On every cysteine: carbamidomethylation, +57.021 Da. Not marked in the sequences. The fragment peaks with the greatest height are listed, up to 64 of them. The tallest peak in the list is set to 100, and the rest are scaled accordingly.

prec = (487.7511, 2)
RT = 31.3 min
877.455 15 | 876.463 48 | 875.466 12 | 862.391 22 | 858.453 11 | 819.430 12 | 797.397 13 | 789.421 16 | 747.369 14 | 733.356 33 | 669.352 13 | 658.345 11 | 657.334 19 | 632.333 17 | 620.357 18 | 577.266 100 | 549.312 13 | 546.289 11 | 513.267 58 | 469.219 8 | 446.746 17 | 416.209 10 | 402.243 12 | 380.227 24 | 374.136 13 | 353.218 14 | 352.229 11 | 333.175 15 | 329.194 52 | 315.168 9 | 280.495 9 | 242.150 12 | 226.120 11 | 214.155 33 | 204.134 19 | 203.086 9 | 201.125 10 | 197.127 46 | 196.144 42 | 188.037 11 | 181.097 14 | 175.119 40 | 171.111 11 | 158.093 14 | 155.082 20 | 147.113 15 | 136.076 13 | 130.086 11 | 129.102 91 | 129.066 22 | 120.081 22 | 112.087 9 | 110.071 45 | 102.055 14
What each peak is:
* 147.113 = y1
* 204.134 = y2
* 333.175 = y3
* 577.266 = y5
* 733.356 = y7
* 242.150 = b2
* 129.102 = y1-H2O
* 130.086 = y1-NH3
* 315.168 = y3-H2O
* 513.267 = y5-CH4SO
* 669.352 = y7-CH4SO
* 380.227 = b4-H2O
* 214.155 = a2
* 374.136 = internal PM(ox)E
* 102.055 = imm E
Best match: QIGVPM(ox)EGK (99%)
Mods: oxidation on M6
Formula: C41H71N11O14S
Theoretical neutral mass: 973.4903 Da
Error: -2.7 ppm
Source protein: Uncharacterized YceI-like periplasmic protein (Rmet_2954, Q1LJ49)
Protein positions: 43-51
Stretches of unproven order: Q1-I2, G3-V4, P5-M6

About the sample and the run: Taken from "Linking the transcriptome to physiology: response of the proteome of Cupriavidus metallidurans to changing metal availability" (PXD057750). Organism: Cupriavidus metallidurans CH34. Conditions of this sample: medium: Tris-buffered mineral salt medium with sodium gluconate. Proteolysis: trypsin. The mass spectrometer used was Orbitrap Exploris 480, with HCD as the fragmentation method.